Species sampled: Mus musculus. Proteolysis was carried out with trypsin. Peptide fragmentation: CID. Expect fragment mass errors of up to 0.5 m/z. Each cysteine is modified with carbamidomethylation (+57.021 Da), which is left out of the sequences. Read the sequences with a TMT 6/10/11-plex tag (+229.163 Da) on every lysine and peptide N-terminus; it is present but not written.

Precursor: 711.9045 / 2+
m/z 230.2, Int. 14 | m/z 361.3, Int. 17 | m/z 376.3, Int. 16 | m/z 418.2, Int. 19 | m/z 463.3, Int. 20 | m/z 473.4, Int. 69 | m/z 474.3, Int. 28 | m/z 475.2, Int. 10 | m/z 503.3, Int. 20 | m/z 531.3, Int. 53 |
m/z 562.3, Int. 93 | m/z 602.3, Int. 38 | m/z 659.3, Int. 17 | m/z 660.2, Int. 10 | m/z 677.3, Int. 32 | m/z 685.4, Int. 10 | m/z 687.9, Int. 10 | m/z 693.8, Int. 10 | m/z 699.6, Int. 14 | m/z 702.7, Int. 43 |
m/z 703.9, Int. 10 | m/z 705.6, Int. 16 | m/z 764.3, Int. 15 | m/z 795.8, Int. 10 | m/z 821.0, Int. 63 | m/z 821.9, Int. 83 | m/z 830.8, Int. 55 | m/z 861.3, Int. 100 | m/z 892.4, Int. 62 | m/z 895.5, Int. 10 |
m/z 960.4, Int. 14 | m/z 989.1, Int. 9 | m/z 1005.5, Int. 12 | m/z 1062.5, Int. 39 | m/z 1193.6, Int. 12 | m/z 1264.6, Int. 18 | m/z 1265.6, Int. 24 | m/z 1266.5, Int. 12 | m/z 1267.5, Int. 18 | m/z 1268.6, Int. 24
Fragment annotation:
376.3  y1
463.3  y2
562.3  y3
677.3  y4
764.3  y5
892.4  y7
1005.5  y8
1062.5  y9
361.3  b1
418.2  b2
531.3  b3
602.3  b4
659.3  b5
861.3  b7
960.4  b8
503.3  a3
702.7  precursor-H2O 2+
ID: MGIAGSDVSK
Posterior probability: 0.99
PTMs: only the fixed ones; Calculated mass: 1421.7954 Da; Cleavages seen: 9 of 9; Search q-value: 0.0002; Species: Mus musculus; Measured neutral mass: 1421.794 Da; Peptide ends: one end was not made by the enzyme; Stretches of unproven order: none